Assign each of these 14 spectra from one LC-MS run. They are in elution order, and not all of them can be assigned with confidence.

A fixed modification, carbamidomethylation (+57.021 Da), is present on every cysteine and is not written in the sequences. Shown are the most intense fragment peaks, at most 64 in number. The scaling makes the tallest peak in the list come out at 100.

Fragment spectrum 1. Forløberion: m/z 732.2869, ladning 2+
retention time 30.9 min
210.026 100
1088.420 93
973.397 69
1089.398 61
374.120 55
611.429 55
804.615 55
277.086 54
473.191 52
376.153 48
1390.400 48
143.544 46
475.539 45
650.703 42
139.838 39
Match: M[+15.9949]EVDYSATCDEK [90%]
PTMs: oxidation on M1; Bonds covered: 3 of 11; Measured neutral mass: 1462.559 Da
Ions assigned:
210.026 100 = none
1088.420 93 = y9
973.397 69 = y8
1089.398 61 = none
374.120 55 = none
611.429 55 = none
804.615 55 = none
277.086 54 = b2
473.191 52 = none
376.153 48 = b3
1390.400 48 = none
143.544 46 = none
475.539 45 = none
650.703 42 = none
139.838 39 = none

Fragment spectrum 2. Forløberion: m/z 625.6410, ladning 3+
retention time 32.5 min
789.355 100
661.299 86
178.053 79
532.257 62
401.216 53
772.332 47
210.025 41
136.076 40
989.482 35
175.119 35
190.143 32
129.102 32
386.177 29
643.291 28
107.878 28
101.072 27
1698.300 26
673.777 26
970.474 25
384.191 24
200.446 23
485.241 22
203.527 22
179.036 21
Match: YKDHQTLTVQEMPER [90%]
PTMs: none; Bonds covered: 6 of 14; Measured neutral mass: 1873.901 Da
Ions assigned:
789.355 100 = y6
661.299 86 = y5
178.053 79 = none
532.257 62 = y4
401.216 53 = y3
772.332 47 = y6-17
210.025 41 = none
136.076 40 = Imm-Y
989.482 35 = y8
175.119 35 = y1
190.143 32 = none
129.102 32 = none
386.177 29 = y6-18(2+)
643.291 28 = y5-18
107.878 28 = none
101.072 27 = Imm-Q
1698.300 26 = none
673.777 26 = none
970.474 25 = b8-17
384.191 24 = y3-17
200.446 23 = none
485.241 22 = b8-18(2+)
203.527 22 = none
179.036 21 = none

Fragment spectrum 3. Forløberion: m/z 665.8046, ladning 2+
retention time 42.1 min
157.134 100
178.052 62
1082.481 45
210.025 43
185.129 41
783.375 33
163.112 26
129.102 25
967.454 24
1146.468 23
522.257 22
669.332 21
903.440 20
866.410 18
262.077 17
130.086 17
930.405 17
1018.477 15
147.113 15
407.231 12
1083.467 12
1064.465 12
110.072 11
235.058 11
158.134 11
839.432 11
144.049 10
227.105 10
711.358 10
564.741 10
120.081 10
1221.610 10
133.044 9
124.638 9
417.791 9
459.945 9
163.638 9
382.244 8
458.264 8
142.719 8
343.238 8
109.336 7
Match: ALDTM[+15.9949]NFDM[+15.9949]IK [99%]
PTMs: oxidation on M5 and oxidation on M9; Bonds covered: 7 of 10; Measured neutral mass: 1329.595 Da
Ions assigned:
157.134 100 = a2
178.052 62 = none
1082.481 45 = y9-64
210.025 43 = none
185.129 41 = b2
783.375 33 = y6
163.112 26 = none
129.102 25 = y1-18
967.454 24 = y8-64
1146.468 23 = y9
522.257 22 = y4
669.332 21 = y5
903.440 20 = none
866.410 18 = y7-64
262.077 17 = none
130.086 17 = y1-17
930.405 17 = y7
1018.477 15 = none
147.113 15 = y1
407.231 12 = y3
1083.467 12 = none
1064.465 12 = none
110.072 11 = none
235.058 11 = none
158.134 11 = none
839.432 11 = none
144.049 10 = none
227.105 10 = none
711.358 10 = none
564.741 10 = y9-18(2+)
120.081 10 = Imm-F
1221.610 10 = none
133.044 9 = none
124.638 9 = none
417.791 9 = none
459.945 9 = none
163.638 9 = none
382.244 8 = none
458.264 8 = y4-64
142.719 8 = none
343.238 8 = none
109.336 7 = none

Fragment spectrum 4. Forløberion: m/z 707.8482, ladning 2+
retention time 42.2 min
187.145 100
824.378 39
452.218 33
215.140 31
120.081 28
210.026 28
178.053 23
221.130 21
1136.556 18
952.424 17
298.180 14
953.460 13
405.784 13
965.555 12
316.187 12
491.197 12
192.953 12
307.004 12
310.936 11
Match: TLTFQDSGIGM[+15.9949]TK [65%]; alternatively TITFQDSGIGM[+15.9949]TK [25%]
I/L variants: identical fragment masses.
Measured neutral mass: 1413.682 Da
Ions assigned under the best match:
187.145 100 = a2
824.378 39 = y8
452.218 33 = y4
215.140 31 = b2
120.081 28 = Imm-F
210.026 28 = none
178.053 23 = none
221.130 21 = none
1136.556 18 = y11-64
952.424 17 = y9
298.180 14 = b3-18
953.460 13 = none
405.784 13 = none
965.555 12 = none
316.187 12 = b3
491.197 12 = none
192.953 12 = none
307.004 12 = none
310.936 11 = none

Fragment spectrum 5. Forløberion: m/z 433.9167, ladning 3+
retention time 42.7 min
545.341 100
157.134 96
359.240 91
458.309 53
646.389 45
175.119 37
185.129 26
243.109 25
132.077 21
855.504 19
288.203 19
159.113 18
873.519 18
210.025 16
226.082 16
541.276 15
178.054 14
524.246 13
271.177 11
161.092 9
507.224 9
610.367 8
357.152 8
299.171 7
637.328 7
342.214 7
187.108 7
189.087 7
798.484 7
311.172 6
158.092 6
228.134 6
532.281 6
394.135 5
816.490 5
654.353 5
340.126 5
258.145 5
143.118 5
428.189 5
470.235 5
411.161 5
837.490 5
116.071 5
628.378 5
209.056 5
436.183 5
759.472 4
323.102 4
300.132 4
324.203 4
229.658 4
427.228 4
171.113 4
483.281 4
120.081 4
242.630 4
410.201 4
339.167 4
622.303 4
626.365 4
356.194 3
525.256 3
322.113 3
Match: AINQGGLTSVALR [99%]
PTMs: none; Bonds covered: 11 of 12; Measured neutral mass: 1298.728 Da
Ions assigned:
545.341 100 = y5
157.134 96 = a2
359.240 91 = y3
458.309 53 = y4
646.389 45 = y6
175.119 37 = y1
185.129 26 = b2
243.109 25 = int. NQ
132.077 21 = none
855.504 19 = y9-18
288.203 19 = y2
159.113 18 = int. SV-28
873.519 18 = y9
210.025 16 = none
226.082 16 = none
541.276 15 = b6
178.054 14 = none
524.246 13 = b6-17
271.177 11 = a3
161.092 9 = int. TS-28
507.224 9 = none
610.367 8 = none
357.152 8 = int. NQGG
299.171 7 = b3
637.328 7 = b7-17
342.214 7 = y3-17
187.108 7 = int. SV
189.087 7 = int. TS
798.484 7 = y8-18
311.172 6 = none
158.092 6 = y1-17
228.134 6 = int. IN
532.281 6 = none
394.135 5 = none
816.490 5 = y8
654.353 5 = b7
340.126 5 = none
258.145 5 = int. SVA
143.118 5 = int. GL-28
428.189 5 = none
470.235 5 = none
411.161 5 = none
837.490 5 = none
116.071 5 = none
628.378 5 = y6-18
209.056 5 = none
436.183 5 = none
759.472 4 = y7
323.102 4 = none
300.132 4 = int. NQG
324.203 4 = none
229.658 4 = y4(2+)
427.228 4 = b4
171.113 4 = int. GL
483.281 4 = none
120.081 4 = none
242.630 4 = none
410.201 4 = b4-17
339.167 4 = none
622.303 4 = none
626.365 4 = a7
356.194 3 = int. INQ
525.256 3 = none
322.113 3 = none

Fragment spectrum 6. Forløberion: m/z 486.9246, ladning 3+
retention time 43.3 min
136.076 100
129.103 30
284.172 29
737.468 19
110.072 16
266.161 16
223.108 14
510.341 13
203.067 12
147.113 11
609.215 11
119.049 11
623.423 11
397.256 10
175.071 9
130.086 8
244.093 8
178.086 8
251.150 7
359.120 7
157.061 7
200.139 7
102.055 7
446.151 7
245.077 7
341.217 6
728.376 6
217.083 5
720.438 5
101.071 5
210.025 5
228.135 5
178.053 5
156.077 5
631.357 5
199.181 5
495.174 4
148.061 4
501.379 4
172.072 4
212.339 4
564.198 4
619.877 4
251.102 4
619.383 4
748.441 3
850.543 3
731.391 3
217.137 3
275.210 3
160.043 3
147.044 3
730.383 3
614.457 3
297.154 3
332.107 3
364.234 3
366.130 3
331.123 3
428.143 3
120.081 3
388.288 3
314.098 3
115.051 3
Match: YSDENINLLIHK [99%]
PTMs: none; Bonds covered: 10 of 11; Measured neutral mass: 1457.752 Da
Ions assigned:
136.076 100 = Imm-Y
129.103 30 = y1-18
284.172 29 = y2
737.468 19 = y6
110.072 16 = Imm-H
266.161 16 = y2-18
223.108 14 = a2
510.341 13 = y4
203.067 12 = int. SD
147.113 11 = y1
609.215 11 = b5
119.049 11 = none
623.423 11 = y5
397.256 10 = y3
175.071 9 = int. SD-28
130.086 8 = y1-17
244.093 8 = int. EN
178.086 8 = none
251.150 7 = int. IH
359.120 7 = int. DEN
157.061 7 = none
200.139 7 = int. NI-28
102.055 7 = Imm-E
446.151 7 = int. SDEN
245.077 7 = int. DE
341.217 6 = int. INL
728.376 6 = none
217.083 5 = int. DE-28
720.438 5 = y6-17
101.071 5 = none
210.025 5 = none
228.135 5 = int. NI
178.053 5 = none
156.077 5 = none
631.357 5 = none
199.181 5 = none
495.174 4 = b4
148.061 4 = none
501.379 4 = none
172.072 4 = none
212.339 4 = none
564.198 4 = none
619.877 4 = none
251.102 4 = b2
619.383 4 = none
748.441 3 = none
850.543 3 = y7
731.391 3 = none
217.137 3 = none
275.210 3 = none
160.043 3 = none
147.044 3 = none
730.383 3 = none
614.457 3 = none
297.154 3 = none
332.107 3 = int. SDE
364.234 3 = int. LIH
366.130 3 = b3
331.123 3 = none
428.143 3 = none
120.081 3 = none
388.288 3 = none
314.098 3 = int. SDE-18
115.051 3 = none

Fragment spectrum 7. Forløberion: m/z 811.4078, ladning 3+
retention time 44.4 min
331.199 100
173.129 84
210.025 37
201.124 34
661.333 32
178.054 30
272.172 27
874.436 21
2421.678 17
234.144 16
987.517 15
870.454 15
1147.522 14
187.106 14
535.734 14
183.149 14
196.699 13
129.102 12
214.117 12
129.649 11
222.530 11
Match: TVSVEKDPTLGGTCLNVGCIPSK [90%]
PTMs: only the fixed ones; Bonds covered: 6 of 22; Measured neutral mass: 2431.202 Da
Ions assigned:
331.199 100 = y3
173.129 84 = a2
210.025 37 = none
201.124 34 = b2
661.333 32 = y6
178.054 30 = none
272.172 27 = none
874.436 21 = y8
2421.678 17 = none
234.144 16 = y2
987.517 15 = y9
870.454 15 = none
1147.522 14 = none
187.106 14 = int. VS
535.734 14 = none
183.149 14 = none
196.699 13 = none
129.102 12 = y1-18
214.117 12 = int. NV
129.649 11 = none
222.530 11 = none

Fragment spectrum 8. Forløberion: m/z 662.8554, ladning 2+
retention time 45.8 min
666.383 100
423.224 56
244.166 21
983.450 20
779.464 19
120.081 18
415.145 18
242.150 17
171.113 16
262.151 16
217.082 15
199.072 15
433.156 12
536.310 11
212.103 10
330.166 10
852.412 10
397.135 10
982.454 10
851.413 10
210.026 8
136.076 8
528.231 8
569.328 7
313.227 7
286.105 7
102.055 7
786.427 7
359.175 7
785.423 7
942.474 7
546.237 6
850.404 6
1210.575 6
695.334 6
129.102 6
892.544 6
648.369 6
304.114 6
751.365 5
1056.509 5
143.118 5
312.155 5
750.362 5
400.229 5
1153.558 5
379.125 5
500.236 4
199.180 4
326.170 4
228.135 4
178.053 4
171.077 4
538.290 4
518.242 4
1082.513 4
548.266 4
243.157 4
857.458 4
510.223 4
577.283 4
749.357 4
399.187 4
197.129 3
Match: ESSEIIPPIDPK [99%]
PTMs: none; Bonds covered: 7 of 11; Measured neutral mass: 1323.696 Da
Ions assigned:
666.383 100 = y6
423.224 56 = int. PPID
244.166 21 = y2
983.450 20 = none
779.464 19 = y7
120.081 18 = none
415.145 18 = b4-18
242.150 17 = none
171.113 16 = none
262.151 16 = none
217.082 15 = b2
199.072 15 = b2-18
433.156 12 = b4
536.310 11 = none
212.103 10 = none
330.166 10 = int. SEI
852.412 10 = none
397.135 10 = none
982.454 10 = none
851.413 10 = none
210.026 8 = none
136.076 8 = none
528.231 8 = b5-18
569.328 7 = y5
313.227 7 = none
286.105 7 = b3-18
102.055 7 = a1
786.427 7 = none
359.175 7 = none
785.423 7 = none
942.474 7 = none
546.237 6 = b5
850.404 6 = none
1210.575 6 = none
695.334 6 = none
129.102 6 = y1-18
892.544 6 = y8
648.369 6 = y6-18
304.114 6 = b3
751.365 5 = none
1056.509 5 = none
143.118 5 = none
312.155 5 = int. SEI-18
750.362 5 = none
400.229 5 = none
1153.558 5 = none
379.125 5 = none
500.236 4 = none
199.180 4 = none
326.170 4 = int. PID
228.135 4 = none
178.053 4 = none
171.077 4 = none
538.290 4 = none
518.242 4 = a5
1082.513 4 = none
548.266 4 = none
243.157 4 = none
857.458 4 = none
510.223 4 = none
577.283 4 = none
749.357 4 = none
399.187 4 = none
197.129 3 = none

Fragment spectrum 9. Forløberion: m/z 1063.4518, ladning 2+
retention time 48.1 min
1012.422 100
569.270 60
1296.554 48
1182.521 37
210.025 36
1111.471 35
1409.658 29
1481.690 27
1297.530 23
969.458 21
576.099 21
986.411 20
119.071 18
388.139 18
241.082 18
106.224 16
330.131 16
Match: EEEEEALNAVGYDDIGGCR [90%]
PTMs: only the fixed ones; Bonds covered: 6 of 18; Measured neutral mass: 2124.889 Da
Ions assigned:
1012.422 100 = y9
569.270 60 = none
1296.554 48 = y12
1182.521 37 = y11
210.025 36 = none
1111.471 35 = y10
1409.658 29 = y13
1481.690 27 = none
1297.530 23 = none
969.458 21 = none
576.099 21 = none
986.411 20 = none
119.071 18 = none
388.139 18 = b3
241.082 18 = b2-18
106.224 16 = none
330.131 16 = int. EEA

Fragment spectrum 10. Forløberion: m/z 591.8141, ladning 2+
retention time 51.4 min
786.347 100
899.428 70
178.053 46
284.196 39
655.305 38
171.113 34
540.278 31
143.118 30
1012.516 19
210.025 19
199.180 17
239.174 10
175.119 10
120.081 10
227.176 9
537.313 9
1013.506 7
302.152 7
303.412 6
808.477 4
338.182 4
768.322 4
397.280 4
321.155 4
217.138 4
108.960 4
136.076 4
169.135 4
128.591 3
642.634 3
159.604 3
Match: GLLLMDTTYR [99%]
PTMs: none; Bonds covered: 7 of 9; Measured neutral mass: 1181.614 Da
Ions assigned:
786.347 100 = y6
899.428 70 = y7
178.053 46 = none
284.196 39 = b3
655.305 38 = y5
171.113 34 = b2
540.278 31 = y4
143.118 30 = a2
1012.516 19 = y8
210.025 19 = none
199.180 17 = int. LL-28
239.174 10 = none
175.119 10 = y1
120.081 10 = none
227.176 9 = int. LL
537.313 9 = none
1013.506 7 = none
302.152 7 = none
303.412 6 = none
808.477 4 = none
338.182 4 = y2
768.322 4 = none
397.280 4 = b4
321.155 4 = y2-17
217.138 4 = none
108.960 4 = none
136.076 4 = Imm-Y
169.135 4 = none
128.591 3 = none
642.634 3 = none
159.604 3 = none

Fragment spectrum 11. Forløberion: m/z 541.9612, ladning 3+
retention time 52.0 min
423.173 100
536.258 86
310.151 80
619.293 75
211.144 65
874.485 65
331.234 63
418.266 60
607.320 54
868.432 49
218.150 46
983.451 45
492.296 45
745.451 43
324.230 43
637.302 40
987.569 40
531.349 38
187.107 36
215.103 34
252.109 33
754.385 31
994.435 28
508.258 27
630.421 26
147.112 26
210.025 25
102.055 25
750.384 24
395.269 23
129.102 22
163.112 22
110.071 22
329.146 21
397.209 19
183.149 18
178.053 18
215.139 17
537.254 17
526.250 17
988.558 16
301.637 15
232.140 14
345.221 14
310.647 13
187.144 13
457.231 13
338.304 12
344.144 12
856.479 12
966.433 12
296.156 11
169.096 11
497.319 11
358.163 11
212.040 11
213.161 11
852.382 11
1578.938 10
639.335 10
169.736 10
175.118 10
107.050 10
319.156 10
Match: HNGNITLEDVISIAK [99%]
PTMs: none; Bonds covered: 12 of 14; Measured neutral mass: 1622.862 Da
Ions assigned:
423.173 100 = b4
536.258 86 = b5
310.151 80 = b6-18(2+)
619.293 75 = b6-18
211.144 65 = none
874.485 65 = y8
331.234 63 = y3
418.266 60 = y4
607.320 54 = none
868.432 49 = none
218.150 46 = y2
983.451 45 = none
492.296 45 = none
745.451 43 = y7
324.230 43 = none
637.302 40 = b6
987.569 40 = y9
531.349 38 = y5
187.107 36 = none
215.103 34 = none
252.109 33 = b2
754.385 31 = none
994.435 28 = none
508.258 27 = a5
630.421 26 = y6
147.112 26 = y1
210.025 25 = none
102.055 25 = Imm-E
750.384 24 = b7
395.269 23 = none
129.102 22 = y1-18
163.112 22 = none
110.071 22 = Imm-H
329.146 21 = none
397.209 19 = none
183.149 18 = none
178.053 18 = none
215.139 17 = int. IT
537.254 17 = none
526.250 17 = none
988.558 16 = none
301.637 15 = none
232.140 14 = none
345.221 14 = none
310.647 13 = b6-17(2+)
187.144 13 = int. IT-28
457.231 13 = int. LEDV
338.304 12 = none
344.144 12 = int. EDV
856.479 12 = y8-18
966.433 12 = none
296.156 11 = none
169.096 11 = none
497.319 11 = none
358.163 11 = int. LED
212.040 11 = none
213.161 11 = int. VI
852.382 11 = none
1578.938 10 = none
639.335 10 = none
169.736 10 = none
175.118 10 = none
107.050 10 = none
319.156 10 = b6(2+)
Probable second peptide in the scan: VDNFDFLGR (2+), giving y1 175.12, b2 215.10, y2 232.14, b3 329.15, y3 345.22, y4 492.30, y5 607.32, y6 754.39, y7 868.43, y8 983.45

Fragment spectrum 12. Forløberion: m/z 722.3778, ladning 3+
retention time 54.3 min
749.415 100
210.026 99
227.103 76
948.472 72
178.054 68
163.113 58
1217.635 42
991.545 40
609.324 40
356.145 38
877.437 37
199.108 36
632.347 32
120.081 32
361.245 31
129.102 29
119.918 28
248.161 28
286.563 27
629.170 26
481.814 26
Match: TSQGDKIFAPEEISAMVLTK [90%]
PTMs: none; Bonds covered: 6 of 19; Measured neutral mass: 2164.112 Da
Ions assigned:
749.415 100 = y7
210.026 99 = none
227.103 76 = int. PE
948.472 72 = b9
178.054 68 = none
163.113 58 = none
1217.635 42 = y11
991.545 40 = y9
609.324 40 = y11(2+)
356.145 38 = int. PEE
877.437 37 = b8
199.108 36 = int. PE-28
632.347 32 = none
120.081 32 = Imm-F
361.245 31 = y3
129.102 29 = y1-18
119.918 28 = none
248.161 28 = y2
286.563 27 = none
629.170 26 = none
481.814 26 = none

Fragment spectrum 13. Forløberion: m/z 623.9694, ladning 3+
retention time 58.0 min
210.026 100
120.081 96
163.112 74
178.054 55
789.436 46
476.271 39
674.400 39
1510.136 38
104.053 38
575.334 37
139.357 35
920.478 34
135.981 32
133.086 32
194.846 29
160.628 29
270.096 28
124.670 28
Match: TDPTYPAGFMDVVSIEK [90%]
PTMs: none; Bonds covered: 5 of 16; Measured neutral mass: 1868.886 Da
Ions assigned:
210.026 100 = none
120.081 96 = Imm-F
163.112 74 = none
178.054 55 = none
789.436 46 = y7
476.271 39 = y4
674.400 39 = y6
1510.136 38 = none
104.053 38 = Imm-M
575.334 37 = y5
139.357 35 = none
920.478 34 = y8
135.981 32 = none
133.086 32 = none
194.846 29 = none
160.628 29 = none
270.096 28 = none
124.670 28 = none

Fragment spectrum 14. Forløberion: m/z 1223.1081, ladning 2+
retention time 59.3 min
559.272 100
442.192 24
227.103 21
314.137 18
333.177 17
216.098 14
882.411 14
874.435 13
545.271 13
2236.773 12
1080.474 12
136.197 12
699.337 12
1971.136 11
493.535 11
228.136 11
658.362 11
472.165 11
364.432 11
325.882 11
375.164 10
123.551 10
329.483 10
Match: VCTLAITDPGDSDIITTLPESQV [60%]; alternatively none of these [40%]
Measured neutral mass: 2444.202 Da
Ions assigned:
559.272 100 = y5
442.192 24 = int. PESQ
227.103 21 = none
314.137 18 = int. TDP
333.177 17 = y3
216.098 14 = none
882.411 14 = none
874.435 13 = b8
545.271 13 = b5
2236.773 12 = none
1080.474 12 = none
136.197 12 = none
699.337 12 = none
1971.136 11 = none
493.535 11 = none
228.136 11 = y2-18
658.362 11 = b6
472.165 11 = int. PGDSD
364.432 11 = none
325.882 11 = none
375.164 10 = none
123.551 10 = none
329.483 10 = none

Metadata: Protease: trypsin. Acquisition details: instrument Q Exactive, fragmentation HCD.